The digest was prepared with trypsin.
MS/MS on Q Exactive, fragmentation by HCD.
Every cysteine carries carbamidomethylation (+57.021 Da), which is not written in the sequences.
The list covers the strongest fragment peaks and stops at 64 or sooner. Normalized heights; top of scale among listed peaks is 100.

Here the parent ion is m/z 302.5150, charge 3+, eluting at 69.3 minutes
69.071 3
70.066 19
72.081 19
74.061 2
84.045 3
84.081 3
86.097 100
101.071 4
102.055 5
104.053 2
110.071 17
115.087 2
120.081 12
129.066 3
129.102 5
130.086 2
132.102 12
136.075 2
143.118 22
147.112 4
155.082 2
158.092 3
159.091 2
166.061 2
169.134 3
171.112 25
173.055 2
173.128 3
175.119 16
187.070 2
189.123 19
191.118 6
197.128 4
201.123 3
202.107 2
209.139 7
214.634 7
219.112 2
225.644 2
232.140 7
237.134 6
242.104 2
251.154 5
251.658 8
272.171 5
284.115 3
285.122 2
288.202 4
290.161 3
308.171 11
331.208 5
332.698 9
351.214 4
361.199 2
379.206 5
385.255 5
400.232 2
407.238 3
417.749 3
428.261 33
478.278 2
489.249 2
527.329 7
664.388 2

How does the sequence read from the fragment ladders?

Precursor at m/z 302.5150 and 3+, hence neutral mass 904.523 Da.

Beginning at water plus a proton (19.018), read the y ions from the C-terminus:
y1 175.119: +156.101 = R
y2 232.140: +57.021 = G
y3 331.208: +99.068 = V
y4 428.261: +97.053 = P
y5 527.329: +99.068 = V
y6 664.388: +137.059 = H
Gap from the last y ion to MH+: 241.14 = a gap consistent with L/I + Q

b series, read from the N-terminus, starting from a proton (1.007):
b 129.066: +128.059 = a gap consistent with Q, or A + G
b 379.206: +250.140 = a gap consistent with H + L/I
b 478.278: +99.072 = V

The complement of y 664.388 lies 113.08 from b 129.066: L/I

Putting the steps together: {128.059}LHVPVGR. This is not a full sequence. Leu and Ile weigh the same, so both are written L.

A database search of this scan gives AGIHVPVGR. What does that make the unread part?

The gap of 128.059 is AG, calculated 128.059.
Total: 904.524 Da calculated, 904.523 Da from the precursor.

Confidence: 0.99
Identified fragments: immonium P 70.066, immonium V 72.081, immonium L/I 86.097, a2 101.071, immonium H 110.071, b2 129.066, int GI-CO 143.118, y1-NH3 158.092, int VP-CO 169.134, int GI 171.112, y1 175.119, int VP 197.128, int HV-CO 209.139, y4(2+) 214.634, y2 232.140, int HV 237.134, int GIH 308.171, y3 331.208, y6(2+) 332.698, a4 351.214, b4-H2O 361.199, b4 379.206, int GIHV 407.238, y8(2+) 417.749, y4 428.261, b5 478.278, y5 527.329, y6 664.388